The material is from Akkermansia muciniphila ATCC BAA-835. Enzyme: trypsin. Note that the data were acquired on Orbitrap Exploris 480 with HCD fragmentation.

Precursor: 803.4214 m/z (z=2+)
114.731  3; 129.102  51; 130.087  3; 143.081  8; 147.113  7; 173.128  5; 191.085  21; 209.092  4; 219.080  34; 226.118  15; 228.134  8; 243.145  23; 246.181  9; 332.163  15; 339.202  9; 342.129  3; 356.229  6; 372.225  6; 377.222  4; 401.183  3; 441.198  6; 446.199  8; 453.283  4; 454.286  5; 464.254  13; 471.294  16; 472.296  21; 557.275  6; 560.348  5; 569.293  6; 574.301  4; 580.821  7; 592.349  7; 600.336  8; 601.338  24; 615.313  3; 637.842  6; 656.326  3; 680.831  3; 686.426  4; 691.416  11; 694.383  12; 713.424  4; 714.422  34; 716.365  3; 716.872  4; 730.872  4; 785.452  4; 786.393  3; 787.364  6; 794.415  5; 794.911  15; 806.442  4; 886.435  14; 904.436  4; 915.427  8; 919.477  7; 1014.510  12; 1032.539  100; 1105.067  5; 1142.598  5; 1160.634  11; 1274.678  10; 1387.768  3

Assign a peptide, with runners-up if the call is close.
1. SMLNKPEDVKSMVK, probability 0.99

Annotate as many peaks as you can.
147.11 -> y1, 246.18 -> y2, 377.22 -> y3, 464.25 -> y4, 592.35 -> y5, 691.42 -> y6, 806.44 -> y7, 1032.54 -> y9, 1160.63 -> y10, 580.82 -> y10^2, 1274.68 -> y11, 637.84 -> y11^2, 1387.77 -> y12, 694.38 -> y12^2, 219.08 -> b2, 332.16 -> b3, 574.30 -> b5, 915.43 -> b8, 615.31 -> b11^2, 680.83 -> b12^2, 129.10 -> y1-18, 130.09 -> y1-17, 557.28 -> b5-17, 191.09 -> a2, 794.42 -> precursor-18^2, 794.91 -> precursor-17^2, 228.13 -> int LN, 243.15 -> int NK, 342.13 -> int PED, 356.23 -> int LNK, 441.20 -> int PEDV, 453.28 -> int LNKP, 569.29 -> int PEDVK, 656.33 -> int PEDVKS

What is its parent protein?
Uncharacterized protein (Amuc_1717, B2UMH9), residues 219 to 232.

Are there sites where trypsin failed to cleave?
1, namely after K10.

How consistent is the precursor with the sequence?
The error is +1.0 ppm relative to the theoretical m/z of 803.4206.